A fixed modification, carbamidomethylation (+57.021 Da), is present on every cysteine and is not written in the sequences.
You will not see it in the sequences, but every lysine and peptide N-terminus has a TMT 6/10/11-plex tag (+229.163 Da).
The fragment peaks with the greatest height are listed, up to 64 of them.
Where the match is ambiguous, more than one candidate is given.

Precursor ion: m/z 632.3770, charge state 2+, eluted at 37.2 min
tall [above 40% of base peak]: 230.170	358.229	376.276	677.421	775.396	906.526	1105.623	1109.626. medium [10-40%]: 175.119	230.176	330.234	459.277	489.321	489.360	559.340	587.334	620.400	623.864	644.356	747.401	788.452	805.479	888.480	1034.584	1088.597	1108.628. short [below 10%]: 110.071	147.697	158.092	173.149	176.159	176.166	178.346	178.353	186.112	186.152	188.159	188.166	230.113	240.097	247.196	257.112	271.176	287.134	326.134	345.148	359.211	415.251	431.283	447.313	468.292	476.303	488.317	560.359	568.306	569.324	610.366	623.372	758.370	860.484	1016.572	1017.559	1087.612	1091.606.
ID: QTQGMIK 99%
PTMs: only the fixed ones
Theoretical neutral mass: 1262.7422 Da
Precursor error: -2.2 ppm
Intensity explained: 59%
Precursor neutral mass: 1262.739 Da
Fragment assignments:
* 376.276 = y(1)+
* 489.360 = y(2)+
* 620.400 = y(3)+
* 677.421 = y(4)+
* 805.479 = y(5)+
* 906.526 = y(6)+
* 358.229 = b(1)+
* 459.277 = b(2)+
* 587.334 = b(3)+
* 644.356 = b(4)+
* 775.396 = b(5)+
* 888.480 = b(6)+
* 788.452 = y(5)-NH3+
* 569.324 = b(3)-H2O+
* 758.370 = b(5)-NH3+
* 330.234 = a(1)+
* 431.283 = a(2)+
* 559.340 = a(3)+
* 747.401 = a(5)+
* 860.484 = a(6)+
* 623.372 = precursor-H2O++
* 623.864 = precursor-NH3++
* 230.113 = int TQ
* 287.134 = int TQG
* 230.170 = intact tag

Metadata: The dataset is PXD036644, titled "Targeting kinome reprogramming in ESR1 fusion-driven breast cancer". Species in the dataset: Homo sapiens and Mus musculus. Sample details: material: patient-derived xenograft tumor; clinical group: ER-positive breast cancer; fraction: 04. Protease used: trypsin. Note that the data were acquired on LTQ Orbitrap with HCD fragmentation.